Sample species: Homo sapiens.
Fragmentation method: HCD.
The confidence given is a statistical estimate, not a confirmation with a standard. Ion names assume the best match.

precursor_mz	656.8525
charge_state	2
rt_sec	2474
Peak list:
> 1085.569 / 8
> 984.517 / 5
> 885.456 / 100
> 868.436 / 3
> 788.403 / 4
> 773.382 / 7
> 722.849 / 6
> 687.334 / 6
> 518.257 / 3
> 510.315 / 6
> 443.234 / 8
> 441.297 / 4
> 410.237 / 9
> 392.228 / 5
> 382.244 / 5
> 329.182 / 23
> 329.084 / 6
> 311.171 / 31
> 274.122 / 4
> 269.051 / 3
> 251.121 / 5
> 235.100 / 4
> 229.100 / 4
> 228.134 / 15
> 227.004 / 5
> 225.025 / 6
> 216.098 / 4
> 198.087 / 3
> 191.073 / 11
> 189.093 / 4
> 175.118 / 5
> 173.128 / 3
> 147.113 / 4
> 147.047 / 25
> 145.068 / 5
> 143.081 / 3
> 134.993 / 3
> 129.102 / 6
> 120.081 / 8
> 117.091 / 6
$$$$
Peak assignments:
| m/z | ion |
|---|---|
| 175.12 | y1 |
| 198.09 | internal NT-H2O |
| 216.10 | internal NT |
| 228.13 | b2 |
| 311.17 | b3-H2O |
| 329.18 | b3 |
| 410.24 | b4-H2O |
| 443.23 | y7++ |
| 510.32 | y4 |
| 788.40 | y6 |
| 868.44 | y7-NH3 |
| 885.46 | y7 |
| 984.52 | y8 |
| 1085.57 | y9 |
Interpretation: INTVPYDVVHR
Chance of being right: 99%
Modifications: none; Chemical formula: C59H93N17O17; Theoretical neutral mass: 1311.6935 Da; Error: -2.4 ppm; Intensity explained: 60%; Source protein: Trimethyllysine dioxygenase, mitochondrial (TMLHE, Q9NVH6); Location: 341-351; Organism: Homo sapiens